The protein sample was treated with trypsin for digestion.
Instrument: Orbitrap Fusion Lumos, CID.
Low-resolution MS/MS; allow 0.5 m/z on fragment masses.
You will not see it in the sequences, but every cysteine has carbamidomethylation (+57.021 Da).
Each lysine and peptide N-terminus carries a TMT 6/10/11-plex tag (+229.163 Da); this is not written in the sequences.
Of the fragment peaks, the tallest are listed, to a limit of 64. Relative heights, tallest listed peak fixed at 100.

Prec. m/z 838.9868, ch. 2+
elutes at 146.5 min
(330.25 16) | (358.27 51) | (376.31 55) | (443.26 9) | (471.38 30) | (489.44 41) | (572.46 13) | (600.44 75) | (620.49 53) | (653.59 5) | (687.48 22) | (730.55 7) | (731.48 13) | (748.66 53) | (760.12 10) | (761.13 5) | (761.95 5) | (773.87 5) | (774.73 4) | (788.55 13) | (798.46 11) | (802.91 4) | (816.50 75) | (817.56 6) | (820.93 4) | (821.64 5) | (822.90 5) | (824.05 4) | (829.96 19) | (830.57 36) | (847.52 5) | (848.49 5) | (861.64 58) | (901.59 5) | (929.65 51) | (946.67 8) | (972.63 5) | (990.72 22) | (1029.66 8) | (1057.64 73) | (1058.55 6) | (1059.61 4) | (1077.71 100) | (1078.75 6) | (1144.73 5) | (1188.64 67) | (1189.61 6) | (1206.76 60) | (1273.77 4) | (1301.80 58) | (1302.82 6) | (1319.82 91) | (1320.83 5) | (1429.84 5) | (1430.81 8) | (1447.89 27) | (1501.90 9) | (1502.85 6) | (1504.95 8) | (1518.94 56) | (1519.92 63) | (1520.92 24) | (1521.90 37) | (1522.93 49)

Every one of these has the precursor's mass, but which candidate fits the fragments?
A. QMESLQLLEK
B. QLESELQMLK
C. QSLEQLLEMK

The answer is QLESELQMLK, option B. Totals of matched b and y ions: 10 for A, 18 for B and 6 for C.

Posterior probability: 0.99
What each peak is:
- a1, 330.25
- b1, 358.27
- y1, 376.31
- a2, 443.26
- b2, 471.38
- y2, 489.44
- a3, 572.46
- b3, 600.44
- y3, 620.49
- b4, 687.48
- y4-H2O, 730.55
- y4-NH3, 731.48
- y4, 748.66
- a5, 788.55
- b5-H2O, 798.46
- b5, 816.50
- b5 13C, 817.56
- precursor-H2O²⁺, 829.96
- y5, 861.64
- a6, 901.59
- b6, 929.65
- y6-H2O, 972.63
- y6, 990.72
- a7, 1029.66
- b7, 1057.64
- b7 13C, 1058.55
- y7, 1077.71
- y7 13C, 1078.75
- b8, 1188.64
- b8 13C, 1189.61
- y8, 1206.76
- a9, 1273.77
- b9, 1301.80
- y9, 1319.82
- y9 13C, 1320.83